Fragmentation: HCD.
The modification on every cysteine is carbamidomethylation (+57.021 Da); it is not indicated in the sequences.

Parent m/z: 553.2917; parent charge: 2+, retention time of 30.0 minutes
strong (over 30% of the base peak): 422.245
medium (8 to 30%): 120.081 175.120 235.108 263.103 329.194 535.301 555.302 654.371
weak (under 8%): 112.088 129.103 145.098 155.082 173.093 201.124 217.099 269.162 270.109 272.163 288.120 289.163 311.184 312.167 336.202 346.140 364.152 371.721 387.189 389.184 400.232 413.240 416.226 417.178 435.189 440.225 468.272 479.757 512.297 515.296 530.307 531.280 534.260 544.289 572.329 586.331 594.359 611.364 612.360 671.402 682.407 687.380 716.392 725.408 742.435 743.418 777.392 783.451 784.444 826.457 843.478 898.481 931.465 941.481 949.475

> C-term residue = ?
It is arginine (R).

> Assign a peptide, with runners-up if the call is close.
  FDTAVSRPGR, 99%

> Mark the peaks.
- 112.088: imm R-NH3
- 120.081: imm F
- 145.098: internal-TA-CO
- 155.082: internal-PG
- 173.093: internal-TA
- 175.120: y1
- 235.108: a2
- 263.103: b2
- 270.109: internal-DTA-H2O
- 272.163: internal-TAV
- 288.120: internal-DTA
- 311.184: y3-H2O
- 312.167: y3-NH3
- 329.194: y3
- 336.202: y6++
- 346.140: b3-H2O
- 364.152: b3
- 371.721: y7++
- 387.189: internal-DTAV
- 413.240: y8-H2O++
- 417.178: b4-H2O
- 422.245: y8++
- 435.189: b4
- 468.272: y4-NH3
- 479.757: y9++
- 534.260: b5
- 544.289: parent-H2O++
- 555.302: y5-NH3
- 572.329: y5
- 654.371: y6-NH3
- 671.402: y6
- 725.408: y7-NH3
- 742.435: y7
- 777.392: b7
- 826.457: y8-NH3
- 843.478: y8
- 931.465: b9
- 941.481: y9-NH3

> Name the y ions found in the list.
y1, y3, y5, y6, y7, y8 and y9.

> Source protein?
HLA class I histocompatibility antigen, C alpha chain (HLA-C, P10321), residues 32 to 41.

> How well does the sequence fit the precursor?
Since the calculated m/z is 553.2911, the error works out to +1.1 ppm.